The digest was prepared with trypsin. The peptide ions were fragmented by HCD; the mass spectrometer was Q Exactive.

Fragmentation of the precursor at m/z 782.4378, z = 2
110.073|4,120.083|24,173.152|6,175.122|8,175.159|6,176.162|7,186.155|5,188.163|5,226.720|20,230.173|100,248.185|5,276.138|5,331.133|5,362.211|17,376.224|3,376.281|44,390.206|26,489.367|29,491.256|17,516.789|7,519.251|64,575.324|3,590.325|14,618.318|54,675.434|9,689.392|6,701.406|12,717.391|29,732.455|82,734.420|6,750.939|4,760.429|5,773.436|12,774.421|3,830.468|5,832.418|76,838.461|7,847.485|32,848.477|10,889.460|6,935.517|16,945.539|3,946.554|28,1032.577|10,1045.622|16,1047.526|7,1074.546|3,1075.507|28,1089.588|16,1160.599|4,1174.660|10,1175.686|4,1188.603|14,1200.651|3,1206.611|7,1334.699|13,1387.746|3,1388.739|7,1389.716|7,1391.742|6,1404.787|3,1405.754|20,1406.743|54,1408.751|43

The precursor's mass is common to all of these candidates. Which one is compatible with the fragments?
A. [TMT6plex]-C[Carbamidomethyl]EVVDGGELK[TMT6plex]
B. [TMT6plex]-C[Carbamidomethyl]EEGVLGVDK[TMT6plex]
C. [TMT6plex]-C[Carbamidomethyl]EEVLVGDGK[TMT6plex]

The answer is A, [TMT6plex]-C[Carbamidomethyl]EVVDGGELK[TMT6plex]. Number of matched b and y ions: 15 for A, 6 for B and 6 for C.

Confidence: 99%
Fragment assignments: 230.173: intact tag; 362.211: a1; 376.281: y1; 390.206: b1; 489.367: y2; 491.256: a2; 519.251: b2; 590.325: a3; 618.318: b3; 675.434: y4; 689.392: a4; 717.391: b4; 732.455: y5; 773.436: parent-H2O 2+; 832.418: b5; 847.485: y6; 848.477: y6 isotope; 946.554: y7; 1045.622: y8; 1047.526: a8; 1075.507: b8; 1160.599: a9; 1174.660: y9; 1188.603: b9